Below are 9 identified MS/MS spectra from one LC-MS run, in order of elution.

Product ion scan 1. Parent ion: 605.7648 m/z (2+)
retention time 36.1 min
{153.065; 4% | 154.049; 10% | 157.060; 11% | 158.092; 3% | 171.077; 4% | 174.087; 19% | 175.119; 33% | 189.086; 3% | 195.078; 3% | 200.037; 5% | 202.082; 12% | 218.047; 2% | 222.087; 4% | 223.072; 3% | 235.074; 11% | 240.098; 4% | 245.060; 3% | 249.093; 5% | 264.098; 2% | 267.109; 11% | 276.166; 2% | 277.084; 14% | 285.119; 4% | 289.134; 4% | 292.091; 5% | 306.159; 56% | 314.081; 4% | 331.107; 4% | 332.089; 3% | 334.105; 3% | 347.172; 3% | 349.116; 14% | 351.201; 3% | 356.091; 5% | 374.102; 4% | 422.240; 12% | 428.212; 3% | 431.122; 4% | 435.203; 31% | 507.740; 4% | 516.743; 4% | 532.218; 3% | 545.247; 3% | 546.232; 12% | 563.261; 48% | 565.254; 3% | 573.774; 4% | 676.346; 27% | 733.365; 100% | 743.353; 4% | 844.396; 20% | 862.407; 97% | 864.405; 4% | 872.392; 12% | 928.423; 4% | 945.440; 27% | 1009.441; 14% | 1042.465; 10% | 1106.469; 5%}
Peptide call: NSM(+15.99)EGLQEMR, probability 99%
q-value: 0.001
Ions assigned:
{153.065; 4% <unknown> | 154.049; 10% <unknown> | 157.060; 11% <unknown> | 158.092; 3% <y1-NH3> | 171.077; 4% <unknown> | 174.087; 19% <a2> | 175.119; 33% <y1> | 189.086; 3% <unknown> | 195.078; 3% <unknown> | 200.037; 5% <unknown> | 202.082; 12% <b2> | 218.047; 2% <unknown> | 222.087; 4% <unknown> | 223.072; 3% <unknown> | 235.074; 11% <SM(+15.99) internal> | 240.098; 4% <unknown> | 245.060; 3% <unknown> | 249.093; 5% <unknown> | 264.098; 2% <unknown> | 267.109; 11% <unknown> | 276.166; 2% <unknown> | 277.084; 14% <M(+15.99)E internal> | 285.119; 4% <b3-CH4SO> | 289.134; 4% <y2-NH3> | 292.091; 5% <unknown> | 306.159; 56% <y2> | 314.081; 4% <unknown> | 331.107; 4% <b3-H2O> | 332.089; 3% <b3-NH3> | 334.105; 3% <M(+15.99)EG internal> | 347.172; 3% <unknown> | 349.116; 14% <b3> | 351.201; 3% <unknown> | 356.091; 5% <unknown> | 374.102; 4% <unknown> | 422.240; 12% <unknown> | 428.212; 3% <EGLQ internal> | 431.122; 4% <unknown> | 435.203; 31% <y3> | 507.740; 4% <unknown> | 516.743; 4% <unknown> | 532.218; 3% <unknown> | 545.247; 3% <y4-H2O> | 546.232; 12% <y4-NH3> | 563.261; 48% <y4> | 565.254; 3% <unknown> | 573.774; 4% <unknown> | 676.346; 27% <y5> | 733.365; 100% <y6> | 743.353; 4% <unknown> | 844.396; 20% <y7-H2O> | 862.407; 97% <y7> | 864.405; 4% <unknown> | 872.392; 12% <unknown> | 928.423; 4% <unknown> | 945.440; 27% <y8-CH4SO> | 1009.441; 14% <y8> | 1042.465; 10% <unknown> | 1106.469; 5% <unknown>}

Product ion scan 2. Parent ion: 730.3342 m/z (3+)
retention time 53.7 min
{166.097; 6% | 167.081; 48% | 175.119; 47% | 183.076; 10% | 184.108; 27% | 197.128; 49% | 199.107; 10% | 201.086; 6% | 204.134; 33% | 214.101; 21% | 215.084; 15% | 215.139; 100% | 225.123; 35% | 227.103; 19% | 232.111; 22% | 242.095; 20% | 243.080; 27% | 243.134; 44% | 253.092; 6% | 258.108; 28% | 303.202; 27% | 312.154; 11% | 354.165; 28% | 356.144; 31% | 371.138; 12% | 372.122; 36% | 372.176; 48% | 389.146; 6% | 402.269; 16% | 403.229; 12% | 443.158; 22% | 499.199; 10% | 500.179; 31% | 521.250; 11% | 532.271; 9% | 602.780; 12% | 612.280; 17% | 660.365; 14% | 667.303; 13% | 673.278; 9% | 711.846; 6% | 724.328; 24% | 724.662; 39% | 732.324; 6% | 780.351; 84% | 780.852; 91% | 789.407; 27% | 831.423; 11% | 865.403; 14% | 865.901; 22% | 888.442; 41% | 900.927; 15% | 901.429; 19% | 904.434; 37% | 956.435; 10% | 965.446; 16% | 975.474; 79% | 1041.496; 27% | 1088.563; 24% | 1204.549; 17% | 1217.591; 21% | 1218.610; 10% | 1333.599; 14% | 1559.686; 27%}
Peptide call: QMEAGLPEEYHDEKELDR, probability 99%
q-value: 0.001
Ions assigned:
{166.097; 6% <unknown> | 167.081; 48% <unknown> | 175.119; 47% <y1> | 183.076; 10% <EA-H2O internal> | 184.108; 27% <unknown> | 197.128; 49% <unknown> | 199.107; 10% <PE-CO internal> | 201.086; 6% <EA internal> | 204.134; 33% <unknown> | 214.101; 21% <unknown> | 215.084; 15% <unknown> | 215.139; 100% <EL-CO internal> | 225.123; 35% <EL-H2O internal> | 227.103; 19% <PE internal> | 232.111; 22% <a2> | 242.095; 20% <b2-H2O> | 243.080; 27% <b2-NH3> | 243.134; 44% <EL internal> | 253.092; 6% <HD internal> | 258.108; 28% <EAG internal> | 303.202; 27% <unknown> | 312.154; 11% <unknown> | 354.165; 28% <unknown> | 356.144; 31% <PEE internal> | 371.138; 12% <b3-H2O> | 372.122; 36% <b3-NH3> | 372.176; 48% <unknown> | 389.146; 6% <b3> | 402.269; 16% <unknown> | 403.229; 12% <y3> | 443.158; 22% <b4-NH3> | 499.199; 10% <b5-H2O> | 500.179; 31% <b5-NH3> | 521.250; 11% <y8(2+)> | 532.271; 9% <y4> | 602.780; 12% <y9(2+)> | 612.280; 17% <b6-H2O> | 660.365; 14% <y5> | 667.303; 13% <y10(2+)> | 673.278; 9% <unknown> | 711.846; 6% <unknown> | 724.328; 24% <prec-H2O(3+)> | 724.662; 39% <prec-NH3(3+)> | 732.324; 6% <unknown> | 780.351; 84% <y12(2+)> | 780.852; 91% <y12(2+) iso1> | 789.407; 27% <y6> | 831.423; 11% <unknown> | 865.403; 14% <y14(2+)> | 865.901; 22% <y14(2+) iso1> | 888.442; 41% <unknown> | 900.927; 15% <y15(2+)> | 901.429; 19% <y15(2+) iso1> | 904.434; 37% <y7> | 956.435; 10% <y16-H2O(2+)> | 965.446; 16% <y16(2+)> | 975.474; 79% <unknown> | 1041.496; 27% <y8> | 1088.563; 24% <unknown> | 1204.549; 17% <y9> | 1217.591; 21% <unknown> | 1218.610; 10% <unknown> | 1333.599; 14% <y10> | 1559.686; 27% <y12>}

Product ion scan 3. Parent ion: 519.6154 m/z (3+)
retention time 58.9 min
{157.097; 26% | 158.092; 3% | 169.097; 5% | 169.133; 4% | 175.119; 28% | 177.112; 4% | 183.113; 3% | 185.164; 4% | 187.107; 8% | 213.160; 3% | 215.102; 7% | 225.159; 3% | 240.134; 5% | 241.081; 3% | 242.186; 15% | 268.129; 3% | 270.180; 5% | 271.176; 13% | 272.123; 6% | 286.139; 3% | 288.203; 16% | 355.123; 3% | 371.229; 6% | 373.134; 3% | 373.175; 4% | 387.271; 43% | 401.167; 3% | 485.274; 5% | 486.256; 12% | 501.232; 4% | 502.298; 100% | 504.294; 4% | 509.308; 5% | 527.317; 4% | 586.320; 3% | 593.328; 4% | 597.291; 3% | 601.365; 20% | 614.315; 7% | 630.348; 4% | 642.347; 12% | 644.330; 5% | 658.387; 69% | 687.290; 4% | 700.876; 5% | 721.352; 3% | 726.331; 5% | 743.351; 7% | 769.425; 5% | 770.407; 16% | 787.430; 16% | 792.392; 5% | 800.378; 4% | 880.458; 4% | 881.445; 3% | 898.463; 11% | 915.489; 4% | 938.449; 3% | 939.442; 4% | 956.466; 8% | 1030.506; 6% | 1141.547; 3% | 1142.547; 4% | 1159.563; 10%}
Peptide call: GVLKEDQEGVDVLR, probability 99%
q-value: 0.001
Ions assigned:
{157.097; 26% <b2> | 158.092; 3% <y1-NH3> | 169.097; 5% <unknown> | 169.133; 4% <unknown> | 175.119; 28% <y1> | 177.112; 4% <unknown> | 183.113; 3% <unknown> | 185.164; 4% <VL-CO internal> | 187.107; 8% <VD-CO internal> | 213.160; 3% <VL internal> | 215.102; 7% <VD internal> | 225.159; 3% <unknown> | 240.134; 5% <unknown> | 241.081; 3% <unknown> | 242.186; 15% <a3> | 268.129; 3% <EGV-H2O internal> | 270.180; 5% <b3> | 271.176; 13% <y2-NH3> | 272.123; 6% <GVD internal> | 286.139; 3% <EGV internal> | 288.203; 16% <y2> | 355.123; 3% <EDQ-H2O internal> | 371.229; 6% <LKE internal> | 373.134; 3% <EDQ internal> | 373.175; 4% <unknown> | 387.271; 43% <y3> | 401.167; 3% <EGVD internal> | 485.274; 5% <y4-NH3> | 486.256; 12% <LKED internal> | 501.232; 4% <KEDQ internal> | 502.298; 100% <y4> | 504.294; 4% <unknown> | 509.308; 5% <b5-H2O> | 527.317; 4% <b5> | 586.320; 3% <unknown> | 593.328; 4% <unknown> | 597.291; 3% <unknown> | 601.365; 20% <y5> | 614.315; 7% <unknown> | 630.348; 4% <unknown> | 642.347; 12% <b6> | 644.330; 5% <y11(2+)> | 658.387; 69% <y6> | 687.290; 4% <unknown> | 700.876; 5% <y12(2+)> | 721.352; 3% <unknown> | 726.331; 5% <unknown> | 743.351; 7% <unknown> | 769.425; 5% <y7-H2O> | 770.407; 16% <b7> | 787.430; 16% <y7> | 792.392; 5% <unknown> | 800.378; 4% <unknown> | 880.458; 4% <unknown> | 881.445; 3% <unknown> | 898.463; 11% <y8-NH3> | 915.489; 4% <y8> | 938.449; 3% <b9-H2O> | 939.442; 4% <b9-NH3> | 956.466; 8% <b9> | 1030.506; 6% <y9> | 1141.547; 3% <y10-H2O> | 1142.547; 4% <y10-H2O iso1> | 1159.563; 10% <y10>}

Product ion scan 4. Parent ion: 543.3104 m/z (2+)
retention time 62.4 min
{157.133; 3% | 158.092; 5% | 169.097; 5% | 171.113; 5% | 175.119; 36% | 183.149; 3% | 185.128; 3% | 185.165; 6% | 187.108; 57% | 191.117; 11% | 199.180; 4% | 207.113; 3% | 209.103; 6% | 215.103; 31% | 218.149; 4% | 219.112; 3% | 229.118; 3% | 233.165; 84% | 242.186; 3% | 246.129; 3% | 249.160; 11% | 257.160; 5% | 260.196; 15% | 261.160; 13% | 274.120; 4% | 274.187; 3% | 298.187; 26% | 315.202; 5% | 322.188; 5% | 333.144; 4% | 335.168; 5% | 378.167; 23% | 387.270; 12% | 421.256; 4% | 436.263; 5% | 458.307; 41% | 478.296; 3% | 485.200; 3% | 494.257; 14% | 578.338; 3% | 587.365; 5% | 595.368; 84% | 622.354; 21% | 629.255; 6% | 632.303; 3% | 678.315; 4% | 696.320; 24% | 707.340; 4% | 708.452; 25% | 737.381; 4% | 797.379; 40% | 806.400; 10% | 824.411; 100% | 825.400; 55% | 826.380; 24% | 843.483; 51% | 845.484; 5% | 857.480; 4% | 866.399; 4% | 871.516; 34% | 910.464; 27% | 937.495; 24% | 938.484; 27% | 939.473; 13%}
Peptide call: DVYIHALVR, probability 99%
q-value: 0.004
Ions assigned:
{157.133; 3% <unknown> | 158.092; 5% <y1-NH3> | 169.097; 5% <unknown> | 171.113; 5% <unknown> | 175.119; 36% <y1> | 183.149; 3% <unknown> | 185.128; 3% <unknown> | 185.165; 6% <unknown> | 187.108; 57% <a2> | 191.117; 11% <unknown> | 199.180; 4% <unknown> | 207.113; 3% <unknown> | 209.103; 6% <unknown> | 215.103; 31% <b2> | 218.149; 4% <unknown> | 219.112; 3% <unknown> | 229.118; 3% <unknown> | 233.165; 84% <unknown> | 242.186; 3% <unknown> | 246.129; 3% <unknown> | 249.160; 11% <unknown> | 257.160; 5% <y2-NH3> | 260.196; 15% <unknown> | 261.160; 13% <unknown> | 274.120; 4% <unknown> | 274.187; 3% <y2> | 298.187; 26% <y5(2+)> | 315.202; 5% <unknown> | 322.188; 5% <IHA internal> | 333.144; 4% <unknown> | 335.168; 5% <unknown> | 378.167; 23% <b3> | 387.270; 12% <y3> | 421.256; 4% <HALV internal> | 436.263; 5% <y7(2+)> | 458.307; 41% <y4> | 478.296; 3% <unknown> | 485.200; 3% <unknown> | 494.257; 14% <unknown> | 578.338; 3% <y5-NH3> | 587.365; 5% <unknown> | 595.368; 84% <y5> | 622.354; 21% <unknown> | 629.255; 6% <unknown> | 632.303; 3% <unknown> | 678.315; 4% <unknown> | 696.320; 24% <unknown> | 707.340; 4% <unknown> | 708.452; 25% <y6> | 737.381; 4% <unknown> | 797.379; 40% <unknown> | 806.400; 10% <unknown> | 824.411; 100% <unknown> | 825.400; 55% <unknown> | 826.380; 24% <unknown> | 843.483; 51% <unknown> | 845.484; 5% <unknown> | 857.480; 4% <unknown> | 866.399; 4% <unknown> | 871.516; 34% <y7> | 910.464; 27% <unknown> | 937.495; 24% <unknown> | 938.484; 27% <unknown> | 939.473; 13% <unknown>}

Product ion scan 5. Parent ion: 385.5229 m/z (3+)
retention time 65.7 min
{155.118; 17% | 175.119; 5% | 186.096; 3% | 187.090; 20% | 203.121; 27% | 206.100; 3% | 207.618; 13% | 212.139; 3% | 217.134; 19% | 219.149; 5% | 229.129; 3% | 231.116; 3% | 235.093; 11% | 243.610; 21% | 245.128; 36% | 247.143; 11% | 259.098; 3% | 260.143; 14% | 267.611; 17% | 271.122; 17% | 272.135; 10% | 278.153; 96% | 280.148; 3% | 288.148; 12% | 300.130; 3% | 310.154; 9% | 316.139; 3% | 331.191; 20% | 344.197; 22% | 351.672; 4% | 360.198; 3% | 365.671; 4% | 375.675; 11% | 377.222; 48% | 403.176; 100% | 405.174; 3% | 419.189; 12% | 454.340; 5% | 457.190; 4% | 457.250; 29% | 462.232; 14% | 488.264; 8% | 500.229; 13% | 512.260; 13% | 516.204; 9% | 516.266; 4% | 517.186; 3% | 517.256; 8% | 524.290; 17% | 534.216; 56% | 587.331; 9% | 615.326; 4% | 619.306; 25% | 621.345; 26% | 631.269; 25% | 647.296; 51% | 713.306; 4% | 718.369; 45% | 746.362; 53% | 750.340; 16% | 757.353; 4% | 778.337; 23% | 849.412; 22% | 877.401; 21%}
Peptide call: MMRDPFVMK, probability 95%
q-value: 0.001
Ions assigned:
{155.118; 17% <unknown> | 175.119; 5% <unknown> | 186.096; 3% <unknown> | 187.090; 20% <unknown> | 203.121; 27% <unknown> | 206.100; 3% <unknown> | 207.618; 13% <unknown> | 212.139; 3% <unknown> | 217.134; 19% <unknown> | 219.149; 5% <unknown> | 229.129; 3% <unknown> | 231.116; 3% <unknown> | 235.093; 11% <a2> | 243.610; 21% <unknown> | 245.128; 36% <unknown> | 247.143; 11% <unknown> | 259.098; 3% <b4-NH3(2+)> | 260.143; 14% <y2-H2O> | 267.611; 17% <b4(2+)> | 271.122; 17% <unknown> | 272.135; 10% <unknown> | 278.153; 96% <y2> | 280.148; 3% <unknown> | 288.148; 12% <unknown> | 300.130; 3% <unknown> | 310.154; 9% <unknown> | 316.139; 3% <b5(2+)> | 331.191; 20% <unknown> | 344.197; 22% <PFV internal> | 351.672; 4% <unknown> | 360.198; 3% <y3-NH3> | 365.671; 4% <unknown> | 375.675; 11% <unknown> | 377.222; 48% <y3> | 403.176; 100% <MRD internal> | 405.174; 3% <unknown> | 419.189; 12% <b3> | 454.340; 5% <unknown> | 457.190; 4% <unknown> | 457.250; 29% <unknown> | 462.232; 14% <unknown> | 488.264; 8% <unknown> | 500.229; 13% <MRDP internal> | 512.260; 13% <y8(2+)> | 516.204; 9% <b4-H2O> | 516.266; 4% <unknown> | 517.186; 3% <b4-NH3> | 517.256; 8% <unknown> | 524.290; 17% <y4> | 534.216; 56% <b4> | 587.331; 9% <unknown> | 615.326; 4% <unknown> | 619.306; 25% <unknown> | 621.345; 26% <y5> | 631.269; 25% <b5> | 647.296; 51% <unknown> | 713.306; 4% <unknown> | 718.369; 45% <unknown> | 746.362; 53% <unknown> | 750.340; 16% <a6> | 757.353; 4% <unknown> | 778.337; 23% <b6> | 849.412; 22% <a7> | 877.401; 21% <b7>}

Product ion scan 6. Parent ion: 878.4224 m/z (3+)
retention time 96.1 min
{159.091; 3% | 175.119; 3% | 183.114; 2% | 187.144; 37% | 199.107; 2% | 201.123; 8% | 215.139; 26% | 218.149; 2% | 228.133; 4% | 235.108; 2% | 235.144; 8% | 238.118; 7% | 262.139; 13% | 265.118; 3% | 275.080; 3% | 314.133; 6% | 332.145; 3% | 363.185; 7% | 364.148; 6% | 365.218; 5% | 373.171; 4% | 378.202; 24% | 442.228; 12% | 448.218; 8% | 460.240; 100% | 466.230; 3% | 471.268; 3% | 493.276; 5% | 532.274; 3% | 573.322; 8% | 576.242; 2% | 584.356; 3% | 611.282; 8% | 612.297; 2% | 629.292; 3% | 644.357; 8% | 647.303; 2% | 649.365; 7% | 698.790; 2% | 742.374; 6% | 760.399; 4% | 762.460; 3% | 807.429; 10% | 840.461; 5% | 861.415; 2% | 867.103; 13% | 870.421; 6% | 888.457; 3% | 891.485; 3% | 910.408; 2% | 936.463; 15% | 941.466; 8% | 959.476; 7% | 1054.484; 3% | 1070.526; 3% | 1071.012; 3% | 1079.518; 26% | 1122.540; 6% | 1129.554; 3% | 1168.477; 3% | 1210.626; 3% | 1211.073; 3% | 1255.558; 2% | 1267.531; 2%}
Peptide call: DIGPTYIQAYTSC(+57.02)NIEYAIPTDK, probability 99%
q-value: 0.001; From protein: 2-oxoacid:ferredoxin oxidoreductase beta subunit (forB, A0ABN7M7E6); Location: 227-249
Ions assigned:
{159.091; 3% <unknown> | 175.119; 3% <unknown> | 183.114; 2% <unknown> | 187.144; 37% <unknown> | 199.107; 2% <PT internal> | 201.123; 8% <a2> | 215.139; 26% <unknown> | 218.149; 2% <unknown> | 228.133; 4% <NI internal> | 235.108; 2% <AY internal> | 235.144; 8% <unknown> | 238.118; 7% <unknown> | 262.139; 13% <y2> | 265.118; 3% <TY internal> | 275.080; 3% <C(+57.02)N internal> | 314.133; 6% <PTD internal> | 332.145; 3% <unknown> | 363.185; 7% <y3> | 364.148; 6% <EYA internal> | 365.218; 5% <unknown> | 373.171; 4% <unknown> | 378.202; 24% <TYI internal> | 442.228; 12% <y4-H2O> | 448.218; 8% <unknown> | 460.240; 100% <y4> | 466.230; 3% <b5-H2O> | 471.268; 3% <unknown> | 493.276; 5% <unknown> | 532.274; 3% <unknown> | 573.322; 8% <y5> | 576.242; 2% <unknown> | 584.356; 3% <unknown> | 611.282; 8% <unknown> | 612.297; 2% <unknown> | 629.292; 3% <b6-H2O> | 644.357; 8% <y6> | 647.303; 2% <b6> | 649.365; 7% <unknown> | 698.790; 2% <unknown> | 742.374; 6% <b7-H2O> | 760.399; 4% <b7> | 762.460; 3% <unknown> | 807.429; 10% <y7> | 840.461; 5% <unknown> | 861.415; 2% <unknown> | 867.103; 13% <unknown> | 870.421; 6% <b8-H2O> | 888.457; 3% <b8> | 891.485; 3% <unknown> | 910.408; 2% <unknown> | 936.463; 15% <y8> | 941.466; 8% <b9-H2O> | 959.476; 7% <b9> | 1054.484; 3% <unknown> | 1070.526; 3% <unknown> | 1071.012; 3% <unknown> | 1079.518; 26% <unknown> | 1122.540; 6% <b10> | 1129.554; 3% <unknown> | 1168.477; 3% <unknown> | 1210.626; 3% <unknown> | 1211.073; 3% <unknown> | 1255.558; 2% <unknown> | 1267.531; 2% <unknown>}

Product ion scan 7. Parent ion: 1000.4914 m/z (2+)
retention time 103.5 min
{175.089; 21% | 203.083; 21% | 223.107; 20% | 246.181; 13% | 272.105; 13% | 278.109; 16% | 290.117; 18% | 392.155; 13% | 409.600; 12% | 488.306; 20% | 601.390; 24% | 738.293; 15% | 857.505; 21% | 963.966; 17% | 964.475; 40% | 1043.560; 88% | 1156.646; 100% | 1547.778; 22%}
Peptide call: AMSYNNFLDANSALELVK, probability 90%
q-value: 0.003; From protein: Bifunctional purine biosynthesis protein PurH (purH, A0ABM8RSK6); Location: 249-266
Ions assigned:
{175.089; 21% <a2> | 203.083; 21% <b2> | 223.107; 20% <unknown> | 246.181; 13% <y2> | 272.105; 13% <b3-H2O> | 278.109; 16% <unknown> | 290.117; 18% <b3> | 392.155; 13% <YNN internal> | 409.600; 12% <unknown> | 488.306; 20% <y4> | 601.390; 24% <y5> | 738.293; 15% <unknown> | 857.505; 21% <unknown> | 963.966; 17% <unknown> | 964.475; 40% <unknown> | 1043.560; 88% <unknown> | 1156.646; 100% <unknown> | 1547.778; 22% <unknown>}

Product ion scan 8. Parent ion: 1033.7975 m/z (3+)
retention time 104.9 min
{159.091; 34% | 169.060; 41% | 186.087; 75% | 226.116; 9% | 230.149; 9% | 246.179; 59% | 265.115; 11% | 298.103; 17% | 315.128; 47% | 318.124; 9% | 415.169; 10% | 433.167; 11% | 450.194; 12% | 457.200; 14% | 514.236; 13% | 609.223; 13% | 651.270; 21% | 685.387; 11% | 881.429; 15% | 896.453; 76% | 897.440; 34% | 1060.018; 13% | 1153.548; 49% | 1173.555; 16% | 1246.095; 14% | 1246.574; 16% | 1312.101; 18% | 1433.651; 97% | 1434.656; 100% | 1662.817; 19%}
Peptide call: GQEYMWWNNVETKPYGGYPQFYDVK, probability 90%
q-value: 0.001
Ions assigned:
{159.091; 34% <immonium W> | 169.060; 41% <b2-NH3> | 186.087; 75% <b2> | 226.116; 9% <PQ internal> | 230.149; 9% <TK internal> | 246.179; 59% <y2> | 265.115; 11% <unknown> | 298.103; 17% <b3-NH3> | 315.128; 47% <b3> | 318.124; 9% <MW internal> | 415.169; 10% <WNN internal> | 433.167; 11% <unknown> | 450.194; 12% <unknown> | 457.200; 14% <NNVE internal> | 514.236; 13% <WNNV internal> | 609.223; 13% <b5> | 651.270; 21% <unknown> | 685.387; 11% <unknown> | 881.429; 15% <unknown> | 896.453; 76% <y7> | 897.440; 34% <unknown> | 1060.018; 13% <y18(2+)> | 1153.548; 49% <unknown> | 1173.555; 16% <y10> | 1246.095; 14% <y20(2+)> | 1246.574; 16% <unknown> | 1312.101; 18% <unknown> | 1433.651; 97% <y12> | 1434.656; 100% <y12 iso1> | 1662.817; 19% <y14>}

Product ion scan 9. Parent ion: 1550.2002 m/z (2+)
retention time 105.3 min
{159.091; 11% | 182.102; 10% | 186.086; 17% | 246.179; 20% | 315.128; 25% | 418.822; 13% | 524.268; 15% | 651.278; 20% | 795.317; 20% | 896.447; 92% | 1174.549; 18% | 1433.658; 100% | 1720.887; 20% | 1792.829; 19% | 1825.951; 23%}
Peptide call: GQEYMWWNNVETKPYGGYPQFYDVK, probability 90%
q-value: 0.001
Ions assigned:
{159.091; 11% <immonium W> | 182.102; 10% <unknown> | 186.086; 17% <b2> | 246.179; 20% <y2> | 315.128; 25% <b3> | 418.822; 13% <unknown> | 524.268; 15% <y4> | 651.278; 20% <unknown> | 795.317; 20% <unknown> | 896.447; 92% <y7> | 1174.549; 18% <unknown> | 1433.658; 100% <y12> | 1720.887; 20% <unknown> | 1792.829; 19% <unknown> | 1825.951; 23% <unknown>}

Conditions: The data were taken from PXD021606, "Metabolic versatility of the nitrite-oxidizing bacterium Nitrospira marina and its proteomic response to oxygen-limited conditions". Sample: Nitrospira marina Nb-295. Protease used: trypsin. Measurements were performed with Q Exactive as the instrument.